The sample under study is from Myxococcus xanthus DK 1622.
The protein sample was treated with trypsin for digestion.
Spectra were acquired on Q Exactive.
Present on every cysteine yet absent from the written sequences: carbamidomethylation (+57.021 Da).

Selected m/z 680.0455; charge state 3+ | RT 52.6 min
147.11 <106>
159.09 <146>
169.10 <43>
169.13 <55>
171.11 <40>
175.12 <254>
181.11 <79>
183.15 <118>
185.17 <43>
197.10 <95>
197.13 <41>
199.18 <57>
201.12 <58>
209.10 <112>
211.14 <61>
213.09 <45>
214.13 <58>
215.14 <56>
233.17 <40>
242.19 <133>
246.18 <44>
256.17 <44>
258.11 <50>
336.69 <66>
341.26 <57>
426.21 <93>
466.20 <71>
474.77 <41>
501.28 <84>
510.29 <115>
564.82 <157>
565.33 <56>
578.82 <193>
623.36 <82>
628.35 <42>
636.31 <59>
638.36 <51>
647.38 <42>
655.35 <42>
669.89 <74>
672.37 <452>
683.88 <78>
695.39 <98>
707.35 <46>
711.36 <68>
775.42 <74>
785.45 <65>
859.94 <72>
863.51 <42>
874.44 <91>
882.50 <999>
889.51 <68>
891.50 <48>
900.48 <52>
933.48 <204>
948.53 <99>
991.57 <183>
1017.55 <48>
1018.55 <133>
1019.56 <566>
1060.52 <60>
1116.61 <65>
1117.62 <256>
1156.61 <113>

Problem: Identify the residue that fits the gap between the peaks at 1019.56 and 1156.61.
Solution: The gap comes to 137.05. The residue that fits is histidine (H), residue mass 137.06.

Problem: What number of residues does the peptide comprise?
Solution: 20 residues.

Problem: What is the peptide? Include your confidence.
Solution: GRPDVIGPVGAHPLPASLER, 99%

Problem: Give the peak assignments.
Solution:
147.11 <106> ?
159.09 <146> ?
169.10 <43> int(PA)
169.13 <55> int(PV-CO)
171.11 <40> int(IG)
175.12 <254> y1
181.11 <79> ?
183.15 <118> int(PL-CO)
185.17 <43> ?
197.10 <95> b2-NH3
197.13 <41> int(PV)
199.18 <57> ?
201.12 <58> int(SL)
209.10 <112> ?
211.14 <61> int(PL)
213.09 <45> int(PD)
214.13 <58> b2
215.14 <56> ?
233.17 <40> ?
242.19 <133> ?
246.18 <44> ?
256.17 <44> ?
258.11 <50> ?
336.69 <66> y6++
341.26 <57> ?
426.21 <93> b4
466.20 <71> ?
474.77 <41> b10++
501.28 <84> b11-H2O++
510.29 <115> b11++
564.82 <157> ?
565.33 <56> ?
578.82 <193> b12++
623.36 <82> ?
628.35 <42> ?
636.31 <59> ?
638.36 <51> b6
647.38 <42> ?
655.35 <42> y6-NH3
669.89 <74> ?
672.37 <452> y6
683.88 <78> b14++
695.39 <98> b7
707.35 <46> ?
711.36 <68> ?
775.42 <74> ?
785.45 <65> y7
859.94 <72> ?
863.51 <42> a9
874.44 <91> ?
882.50 <999> y8
889.51 <68> ?
891.50 <48> b9
900.48 <52> ?
933.48 <204> ?
948.53 <99> b10
991.57 <183> a11
1017.55 <48> ?
1018.55 <133> ?
1019.56 <566> b11
1060.52 <60> ?
1116.61 <65> ?
1117.62 <256> ?
1156.61 <113> b12
Another precursor seems to contribute: HADAAVAANGTWYNHWVR/3 at m/z 680.33, with 209.10 [b2] | 466.20 [b5] | 636.31 [b7] | 707.35 [b8] | 874.44 [y6]